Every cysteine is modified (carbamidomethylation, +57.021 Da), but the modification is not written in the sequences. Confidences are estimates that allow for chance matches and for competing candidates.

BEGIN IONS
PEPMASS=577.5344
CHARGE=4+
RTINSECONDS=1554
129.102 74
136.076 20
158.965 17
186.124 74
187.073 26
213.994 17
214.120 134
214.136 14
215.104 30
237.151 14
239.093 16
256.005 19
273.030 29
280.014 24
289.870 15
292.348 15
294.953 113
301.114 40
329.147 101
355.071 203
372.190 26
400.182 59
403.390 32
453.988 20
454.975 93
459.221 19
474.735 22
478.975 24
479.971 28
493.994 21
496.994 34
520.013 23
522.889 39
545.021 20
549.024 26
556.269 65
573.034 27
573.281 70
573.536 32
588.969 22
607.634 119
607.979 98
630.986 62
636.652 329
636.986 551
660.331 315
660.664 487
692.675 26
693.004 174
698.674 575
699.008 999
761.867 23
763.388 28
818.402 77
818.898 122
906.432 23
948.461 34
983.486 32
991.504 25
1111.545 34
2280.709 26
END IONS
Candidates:
1. GGVDASGKPQEAVYGQNDIHHK - fairly confident, 90%
Calculated monoisotopic mass: 2306.1040 Da; Precursor mass error: +2.0 ppm; Matched intensity: 75%; Cleavages seen: 9 of 21; From protein: Ras GTPase-activating protein-binding protein 2 (G3BP2, Q9UN86); Precursor neutral mass: 2306.108 Da; Residues whose order the peaks leave open: G7-K8, P9-V13, G15-Q16, N17-K22
Annotation: 699.008 is y19^3+ M+1 | 698.674 is y19^3+ | 636.986 is y17^3+ M+1 | 660.664 is y18^3+ M+1 | 636.652 is y17^3+ | 660.331 is y18^3+ | 214.120 is b3 | 818.898 is y14^2+ M+1 | 607.634 is y16^3+ | 329.147 is b4 | 818.402 is y14^2+ | 186.124 is a3 | 129.102 is y1-H2O | 573.281 is precursor-NH3^4+ | 556.269 is y9^2+ | 400.182 is b5 | 1111.545 is y9 | 948.461 is y8 | 573.536 is precursor-NH3^4+ M+1 | 763.388 is y6 | 573.034 is precursor-H2O^4+ | 372.190 is a5 | 549.024 is y20^4+ | 474.735 is y8^2+ | 136.076 is Imm-Y

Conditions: Species of origin: Homo sapiens. Fragmented using HCD.